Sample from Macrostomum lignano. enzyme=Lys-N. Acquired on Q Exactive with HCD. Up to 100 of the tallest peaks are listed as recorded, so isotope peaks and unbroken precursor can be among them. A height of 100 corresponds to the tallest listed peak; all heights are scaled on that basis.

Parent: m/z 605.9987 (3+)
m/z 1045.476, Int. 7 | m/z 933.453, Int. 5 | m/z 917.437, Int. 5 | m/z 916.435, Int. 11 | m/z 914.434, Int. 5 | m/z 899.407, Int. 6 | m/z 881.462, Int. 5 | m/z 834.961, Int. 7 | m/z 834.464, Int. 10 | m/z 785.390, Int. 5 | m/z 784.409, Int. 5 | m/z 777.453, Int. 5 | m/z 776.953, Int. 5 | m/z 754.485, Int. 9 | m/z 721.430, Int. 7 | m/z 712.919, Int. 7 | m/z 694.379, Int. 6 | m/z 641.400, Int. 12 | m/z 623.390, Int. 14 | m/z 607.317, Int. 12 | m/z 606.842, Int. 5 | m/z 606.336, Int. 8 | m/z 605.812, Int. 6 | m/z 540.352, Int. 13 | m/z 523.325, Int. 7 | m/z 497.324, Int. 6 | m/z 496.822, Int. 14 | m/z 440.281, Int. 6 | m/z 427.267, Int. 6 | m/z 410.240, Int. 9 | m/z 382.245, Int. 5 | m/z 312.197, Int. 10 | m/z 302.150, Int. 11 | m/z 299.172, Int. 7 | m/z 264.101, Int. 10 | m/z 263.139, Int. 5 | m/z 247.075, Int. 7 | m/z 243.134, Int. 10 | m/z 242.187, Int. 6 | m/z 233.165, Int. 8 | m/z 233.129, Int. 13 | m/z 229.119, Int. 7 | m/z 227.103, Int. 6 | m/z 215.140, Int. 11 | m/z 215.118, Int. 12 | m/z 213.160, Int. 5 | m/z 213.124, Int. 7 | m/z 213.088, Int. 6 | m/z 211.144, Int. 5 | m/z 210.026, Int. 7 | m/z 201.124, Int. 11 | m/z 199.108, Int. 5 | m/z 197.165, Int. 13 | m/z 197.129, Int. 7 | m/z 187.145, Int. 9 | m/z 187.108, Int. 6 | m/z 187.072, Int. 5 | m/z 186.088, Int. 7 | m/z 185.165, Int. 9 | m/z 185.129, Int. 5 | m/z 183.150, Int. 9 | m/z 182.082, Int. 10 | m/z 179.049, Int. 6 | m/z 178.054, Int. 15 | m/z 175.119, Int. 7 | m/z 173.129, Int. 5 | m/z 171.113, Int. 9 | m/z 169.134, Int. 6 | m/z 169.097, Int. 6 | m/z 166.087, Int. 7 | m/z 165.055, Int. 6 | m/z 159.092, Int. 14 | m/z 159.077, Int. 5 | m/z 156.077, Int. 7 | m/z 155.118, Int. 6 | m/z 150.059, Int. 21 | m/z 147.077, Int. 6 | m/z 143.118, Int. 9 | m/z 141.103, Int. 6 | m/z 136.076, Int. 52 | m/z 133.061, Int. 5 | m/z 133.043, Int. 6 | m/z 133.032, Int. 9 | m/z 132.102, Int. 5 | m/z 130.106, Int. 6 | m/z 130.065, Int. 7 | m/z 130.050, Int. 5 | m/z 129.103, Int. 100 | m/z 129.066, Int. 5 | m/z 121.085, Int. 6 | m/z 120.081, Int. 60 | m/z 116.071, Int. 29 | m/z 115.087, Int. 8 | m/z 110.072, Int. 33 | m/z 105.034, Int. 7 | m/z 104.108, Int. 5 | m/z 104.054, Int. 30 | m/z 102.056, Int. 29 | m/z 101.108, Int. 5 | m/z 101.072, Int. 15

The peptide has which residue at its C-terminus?
Methionine (M).

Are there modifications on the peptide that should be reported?
No, none to report.

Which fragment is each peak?
y1 +M = 150.06, y2 +N = 264.10, y8 = 933.45, b2 +KI = 242.19, b4 +AN = 427.27, b5 +L = 540.35, b6 +T = 641.40, b7 +L = 754.49, b13 2+ = 712.92, b14 2+ +Q = 776.95, y2-NH3 = 247.08, y8-NH3 = 916.44, y9-NH3 = 1045.48, b4-NH3 = 410.24, b5-NH3 = 523.33, b6-H2O = 623.39, b6-H2O 2+ = 312.20, a1 = 101.11, immonium Q = 101.07, immonium E = 102.06, immonium M = 104.05, b14 2+ 13C = 777.45, y8-NH3 13C = 917.44

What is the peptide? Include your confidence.
KIANLTLEGLRTNQNM 99%

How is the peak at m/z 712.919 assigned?
At m/z 712.919: b13 2+, corresponding to the first 13 residues (KIANLTLEGLRTN), charge 2+.

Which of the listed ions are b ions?
b2, b4, b5, b6, b7, b13 and b14.

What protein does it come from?
Uncharacterized protein (BOX15_Mlig012489g1, A0A267EPZ4), residues 100 to 115.